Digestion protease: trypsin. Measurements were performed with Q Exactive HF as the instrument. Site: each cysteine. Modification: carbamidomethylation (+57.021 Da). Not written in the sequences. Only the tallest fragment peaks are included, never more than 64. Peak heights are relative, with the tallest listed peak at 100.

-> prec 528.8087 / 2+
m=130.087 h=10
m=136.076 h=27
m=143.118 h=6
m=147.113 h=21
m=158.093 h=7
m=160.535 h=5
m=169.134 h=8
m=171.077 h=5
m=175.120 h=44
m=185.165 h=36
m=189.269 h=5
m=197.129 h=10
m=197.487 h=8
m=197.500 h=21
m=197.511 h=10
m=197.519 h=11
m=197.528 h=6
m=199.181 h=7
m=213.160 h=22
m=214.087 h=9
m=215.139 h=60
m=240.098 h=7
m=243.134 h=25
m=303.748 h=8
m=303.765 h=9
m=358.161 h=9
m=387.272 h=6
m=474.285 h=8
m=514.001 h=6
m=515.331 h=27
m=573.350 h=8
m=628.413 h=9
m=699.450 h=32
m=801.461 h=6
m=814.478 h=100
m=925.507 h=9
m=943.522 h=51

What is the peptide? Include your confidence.
* IEDAIQVLR, almost certain, 99%

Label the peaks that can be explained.
- y1-NH3, 158.093
- y1, 175.120
- internal-VL-CO, 185.165
- internal-VL, 213.160
- a2, 215.139
- b2, 243.134
- b3, 358.161
- y3, 387.272
- y4, 515.331
- y5, 628.413
- y6, 699.450
- y7, 814.478
- y8-H2O, 925.507
- y8, 943.522

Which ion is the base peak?
Identity of m/z 814.478: y7 - the last 7 residues (DAIQVLR), charge 1+.

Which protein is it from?
diphosphoinositol-polyphosphate diphosphatase (NUDT3, A0A9L0RH04), residues 122 to 130.